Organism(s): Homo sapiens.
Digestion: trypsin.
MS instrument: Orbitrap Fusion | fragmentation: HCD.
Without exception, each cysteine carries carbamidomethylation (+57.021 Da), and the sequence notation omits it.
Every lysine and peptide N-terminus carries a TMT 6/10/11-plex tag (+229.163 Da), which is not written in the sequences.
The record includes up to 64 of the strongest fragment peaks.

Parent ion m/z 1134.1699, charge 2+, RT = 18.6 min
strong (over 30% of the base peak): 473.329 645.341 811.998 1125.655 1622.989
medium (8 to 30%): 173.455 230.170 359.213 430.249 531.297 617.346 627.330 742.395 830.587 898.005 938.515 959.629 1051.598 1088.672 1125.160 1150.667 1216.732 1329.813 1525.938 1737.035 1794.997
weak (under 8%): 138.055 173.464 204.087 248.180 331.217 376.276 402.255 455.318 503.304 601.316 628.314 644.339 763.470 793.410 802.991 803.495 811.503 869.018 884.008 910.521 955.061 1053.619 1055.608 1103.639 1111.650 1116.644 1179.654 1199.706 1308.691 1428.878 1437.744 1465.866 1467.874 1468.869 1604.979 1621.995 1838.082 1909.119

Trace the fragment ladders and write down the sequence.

The precursor, m/z 1134.1699 with charge state 2+, has neutral mass 2266.325 Da.

The y ions, taken from the C-terminus, build up from water plus a proton (19.018):
y1 376.276: +357.258 = K(+229.16)
y2 473.329: +97.053 = P
y3 830.587: +357.258 = K(+229.16)
y4 959.629: +129.042 = E
y5 1088.672: +129.043 = E
y6 1216.732: +128.060 = Q
y7 1329.813: +113.081 = L/I
y8 1428.878: +99.065 = V
y9 1525.938: +97.060 = P
y10 1622.989: +97.051 = P
y11 1737.035: +114.046 = N
y12 1838.082: +101.047 = T
y13 1909.119: +71.037 = A
Mass difference, last y ion to MH+: 358.21 = E with the terminal +229.16

b series | from N-terminus | start H+ (1.007):
b1 359.213: +358.206 = E with the terminal +229.16
b2 430.249: +71.036 = A
b3 531.297: +101.048 = T
b4 645.341: +114.044 = N
b5 742.395: +97.054 = P
b7 938.515: +196.120 = a gap, perhaps P + V
b8 1051.598: +113.083 = L/I
b9 1179.654: +128.056 = Q
b10 1308.691: +129.037 = E
b11 1437.744: +129.053 = E
b12 1794.997: +357.253 = K(+229.16)
Beyond the last b ion, up to the whole peptide (MH+, less water): 454.32 = a gap, perhaps K(+229.16) + P

The spectrum is assigned to EATNPPVIQEEKPK, calculated mass 2266.314 Da. These steps cannot tell L from I.

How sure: almost certain, 99%
Identified fragments: tag ion 230.170; a1 331.217; b1 359.213; y1 376.276; a2 402.255; b2 430.249; y2-H2O 455.318; y2 473.329; a3 503.304; b3 531.297; a4 617.346; b4-H2O 627.330; b4-NH3 628.314; b4 645.341; b5 742.395; y9(2+) 763.470; y10-H2O(2+) 802.991; y10-H2O(2+)+i 803.495; y10(2+) 811.998; y3 830.587; y11(2+) 869.018; b12(2+) 898.005; a7 910.521; b7 938.515; y13(2+) 955.061; y4 959.629; b8 1051.598; y5 1088.672; precursor-H2O(2+) 1125.160; precursor-NH3(2+) 1125.655; b9 1179.654; y6-NH3 1199.706; y6 1216.732; b10 1308.691; y7 1329.813; y8 1428.878; b11 1437.744; y9 1525.938; y10-H2O 1604.979; y10 1622.989; y11 1737.035; b12 1794.997; y12 1838.082; y13 1909.119